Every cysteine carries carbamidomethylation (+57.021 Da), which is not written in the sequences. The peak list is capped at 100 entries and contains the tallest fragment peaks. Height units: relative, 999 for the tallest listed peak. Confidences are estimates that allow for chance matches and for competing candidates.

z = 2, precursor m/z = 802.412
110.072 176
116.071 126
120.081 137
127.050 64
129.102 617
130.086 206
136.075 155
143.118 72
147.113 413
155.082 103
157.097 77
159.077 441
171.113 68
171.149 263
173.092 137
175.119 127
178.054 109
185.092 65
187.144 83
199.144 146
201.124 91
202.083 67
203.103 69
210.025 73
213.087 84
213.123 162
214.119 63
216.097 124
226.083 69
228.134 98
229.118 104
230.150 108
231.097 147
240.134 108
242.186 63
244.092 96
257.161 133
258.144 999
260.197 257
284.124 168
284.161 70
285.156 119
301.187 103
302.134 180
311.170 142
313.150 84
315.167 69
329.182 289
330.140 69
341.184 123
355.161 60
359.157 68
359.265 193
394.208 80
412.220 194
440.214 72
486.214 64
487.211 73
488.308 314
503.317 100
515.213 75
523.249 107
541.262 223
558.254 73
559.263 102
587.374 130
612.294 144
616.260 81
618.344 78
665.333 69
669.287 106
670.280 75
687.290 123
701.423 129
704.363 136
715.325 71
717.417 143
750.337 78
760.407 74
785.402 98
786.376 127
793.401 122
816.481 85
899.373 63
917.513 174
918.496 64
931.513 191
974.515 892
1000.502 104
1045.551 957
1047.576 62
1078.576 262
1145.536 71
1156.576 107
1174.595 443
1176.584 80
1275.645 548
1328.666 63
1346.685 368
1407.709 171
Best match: TGVATEAGDTNVEVLK (0.99)
Mods: none
Calculated mass: 1602.8101 Da
Explained intensity: 65%
Precursor neutral mass: 1602.809 Da
Order not shown by the fragments: T1-G2, G8-T10
Peak annotations: 147.113 is y1, 260.197 is y2, 359.265 is y3, 488.308 is y4, 587.374 is y5, 701.423 is y6, 974.515 is y9, 1045.551 is y10, 1174.595 is y11, 1275.645 is y12, 1346.685 is y13, 159.077 is b2, 258.144 is b3, 329.182 is b4, 129.102 is y1-H2O, 130.086 is y1-NH3, 242.186 is y2-H2O, 1156.576 is y11-H2O, 1328.666 is y13-H2O, 665.333 is y13-NH3 2+, 240.134 is b3-H2O, 311.170 is b4-H2O, 412.220 is b5-H2O, 541.262 is b6-H2O, 612.294 is b7-H2O, 230.150 is a3, 301.187 is a4, 793.401 is parent-H2O 2+, 143.118 is internal-VA-CO, 155.082 is internal-AT-H2O, 157.097 is internal-GV, 171.113 is internal-VA, 173.092 is internal-AT, 201.124 is internal-VE-CO, 203.103 is internal-TE-CO, 213.087 is internal-TE-H2O, 214.119 is internal-NV, 216.097 is internal-TN, 228.134 is internal-GVA, 229.118 is internal-VE, 231.097 is internal-TE, 244.092 is internal-AGD, 284.124 is internal-ATE-H2O, 302.134 is internal-ATE, 315.167 is internal-TNV, 359.157 is internal-TEAG

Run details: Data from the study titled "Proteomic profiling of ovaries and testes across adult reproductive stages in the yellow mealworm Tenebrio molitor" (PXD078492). The analysed material came from Tenebrio molitor. Sample details: material: ovary; time: 1 days post-eclosion. The proteins underwent trypsin digestion. Setup: Q Exactive HF, HCD.